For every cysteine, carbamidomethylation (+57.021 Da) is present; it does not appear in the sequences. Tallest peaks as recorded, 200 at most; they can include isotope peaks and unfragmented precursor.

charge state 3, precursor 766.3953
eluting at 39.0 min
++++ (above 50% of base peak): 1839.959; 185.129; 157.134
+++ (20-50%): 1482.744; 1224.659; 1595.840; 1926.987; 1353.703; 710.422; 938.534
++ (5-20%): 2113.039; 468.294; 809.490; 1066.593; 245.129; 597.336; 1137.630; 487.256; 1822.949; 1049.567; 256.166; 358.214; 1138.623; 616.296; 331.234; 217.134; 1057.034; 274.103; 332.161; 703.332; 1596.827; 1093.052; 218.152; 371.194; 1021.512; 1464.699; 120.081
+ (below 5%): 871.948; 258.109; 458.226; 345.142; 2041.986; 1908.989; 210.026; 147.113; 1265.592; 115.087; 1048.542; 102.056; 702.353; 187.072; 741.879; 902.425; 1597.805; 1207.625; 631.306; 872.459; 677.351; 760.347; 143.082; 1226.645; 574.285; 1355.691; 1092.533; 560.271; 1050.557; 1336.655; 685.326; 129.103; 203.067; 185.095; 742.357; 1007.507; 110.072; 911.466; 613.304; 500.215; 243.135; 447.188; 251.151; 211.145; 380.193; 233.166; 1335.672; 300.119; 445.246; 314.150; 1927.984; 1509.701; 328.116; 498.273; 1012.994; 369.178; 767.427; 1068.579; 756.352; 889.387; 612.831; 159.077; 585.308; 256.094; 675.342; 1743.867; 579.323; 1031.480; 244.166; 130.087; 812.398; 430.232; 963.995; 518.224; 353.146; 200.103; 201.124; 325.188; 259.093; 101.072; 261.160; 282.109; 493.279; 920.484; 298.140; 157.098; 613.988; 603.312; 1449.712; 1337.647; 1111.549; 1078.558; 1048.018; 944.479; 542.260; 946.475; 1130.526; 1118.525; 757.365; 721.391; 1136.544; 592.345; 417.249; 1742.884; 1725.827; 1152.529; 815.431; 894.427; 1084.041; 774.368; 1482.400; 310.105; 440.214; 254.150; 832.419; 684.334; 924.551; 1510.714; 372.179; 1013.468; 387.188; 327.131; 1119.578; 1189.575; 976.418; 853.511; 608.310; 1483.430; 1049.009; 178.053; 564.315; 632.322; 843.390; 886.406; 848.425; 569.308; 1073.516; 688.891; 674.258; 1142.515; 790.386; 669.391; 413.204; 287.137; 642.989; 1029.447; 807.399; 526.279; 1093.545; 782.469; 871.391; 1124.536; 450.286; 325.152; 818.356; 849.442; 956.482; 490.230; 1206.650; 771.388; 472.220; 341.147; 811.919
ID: LAADSPFLEESAQEVLEHLAK
Match probability: 99%
Formula: C102H161N25O35; Calculated mass: 2296.1587 Da; Precursor mass error: +2.3 ppm; Intensity explained: 79%; Bonds covered: 19 of 20; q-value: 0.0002
Ion assignments: imm. Q = 101.072 | imm. E = 102.056 | imm. H = 110.072 | int AA-CO = 115.087 | imm. F = 120.081 | y1-H2O = 129.103 | y1-NH3 = 130.087 | int AA = 143.082 | y1 = 147.113 | a2 = 157.134 | int SA = 159.077 | b2 = 185.129 | int AD = 187.072 | int AQ = 200.103 | y2-NH3 = 201.124 | int DS = 203.067 | int PF-CO = 217.134 | y2 = 218.152 | int FL-CO = 233.166 | int LE = 243.135 | int PF = 245.129 | int HL = 251.151 | int ADS-H2O = 256.094 | b3 = 256.166 | int QE = 258.109 | int EE = 259.093 | int FL = 261.160 | int ADS = 274.103 | int DSP-H2O = 282.109 | int SAQ = 287.137 | int DSP = 300.119 | int SPF-H2O = 314.150 | y3 = 331.234 | int SPF = 332.161 | int AADS = 345.142 | int PFL = 358.214 | b4 = 371.194 | int LEE = 372.179 | int LEH = 380.193 | a5 = 430.232 | b5-H2O = 440.214 | int SPFL = 445.246 | int DSPF = 447.188 | y4-H2O = 450.286 | b5 = 458.226 | y4 = 468.294 | int PFLE = 487.256 | int LEHL = 493.279 | y5-H2O = 579.323 | y5 = 597.336 | y11++ = 612.831 | int PFLEE = 616.296 | y12++ = 677.351 | b7-H2O = 684.334 | b7 = 702.353 | int PFLEES = 703.332 | y6 = 710.422 | y13++ = 741.879 | y7 = 809.490 | b8 = 815.431 | y15++ = 871.948 | y16-H2O++ = 911.466 | y16++ = 920.484 | y8 = 938.534 | b9 = 944.479 | y17++ = 963.995 | y18-NH3++ = 1012.994 | y18++ = 1021.512 | y19-H2O++ = 1048.018 | y9-NH3 = 1049.567 | y19++ = 1057.034 | y9 = 1066.593 | b10 = 1073.516 | y20-NH3++ = 1084.041 | y10 = 1137.630 | y11-H2O = 1206.650 | y11-NH3 = 1207.625 | y11 = 1224.659 | y12 = 1353.703 | y13 = 1482.744 | y14 = 1595.840 | y15 = 1742.884 | y16 = 1839.959 | y17-H2O = 1908.989 | y17 = 1926.987 | y17 iso1 = 1927.984 | y19 = 2113.039

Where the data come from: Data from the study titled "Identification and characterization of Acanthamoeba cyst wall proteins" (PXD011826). The analysed material came from Acanthamoeba castellanii str. Neff. Experimental condition: strain: Neff; material: purified mature cyst walls. Peptides were produced with trypsin as the protease.